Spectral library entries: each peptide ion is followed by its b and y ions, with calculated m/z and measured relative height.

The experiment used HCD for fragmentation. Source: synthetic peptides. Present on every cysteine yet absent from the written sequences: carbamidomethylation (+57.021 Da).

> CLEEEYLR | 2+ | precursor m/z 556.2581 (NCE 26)
175.119	6	y1
274.122	29	b2
288.203	4	y2
403.165	14	b3
451.266	9	y3
476.243	1	y7++
532.207	3	b4
580.309	15	y4
661.250	1	b5
709.352	36	y5
824.313	1	b6
838.394	100	y6
937.397	1	b7
951.478	11	y7

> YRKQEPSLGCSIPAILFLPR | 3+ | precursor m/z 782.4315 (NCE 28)
175.119	2	y1
272.172	3	y2
320.172	2	b2
385.256	3	y3
445.230	1	b7++
463.795	26	y8++
501.772	4	b8++
530.283	3	b9++
532.324	8	y4
576.325	2	b4
610.298	8	b10++
645.408	9	y5
653.814	21	b11++
705.368	6	b5
710.356	47	b12++
758.492	6	y6
794.401	3	b14++
829.529	7	y7
850.943	2	b15++
889.453	2	b7
907.485	3	b16++
926.582	100	y8
1002.537	3	b8
1039.666	3	y9
1059.558	4	b9
1126.698	4	y10
1306.621	2	b11
1343.750	2	y12
1419.705	9	b12

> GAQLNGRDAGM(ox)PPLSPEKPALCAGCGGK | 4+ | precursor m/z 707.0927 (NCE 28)
129.066	14	b2
147.113	4	y1
204.134	3	y2
257.124	27	b3
261.156	4	y3
370.208	4	b4
406.704	1	b8++
421.186	2	y4
442.223	7	b9++
470.733	3	b10++
478.208	6	y5
495.728	17	y10++
544.251	10	b11++
547.941	6	y16+++
549.245	8	y6
559.776	8	y11++
580.292	100	y17+++
592.777	3	b12++
629.304	2	y18+++
641.304	2	b13++
672.824	23	y13++
697.846	2	b14++
709.276	10	y7
716.340	26	y14++
741.362	2	b15++
772.882	8	y15++
781.373	11	y23+++
783.388	1	b23+++
812.401	7	b8
819.388	30	y24+++
821.408	41	y16++
857.082	20	y25+++
869.934	91	y17++
883.438	4	b9
893.397	5	y9
899.768	4	y26+++
923.447	3	y27+++
940.460	14	b10
990.450	36	y10
1087.495	41	b11
1118.545	4	y11
1247.587	1	y12
1344.640	8	y13
1431.672	4	y14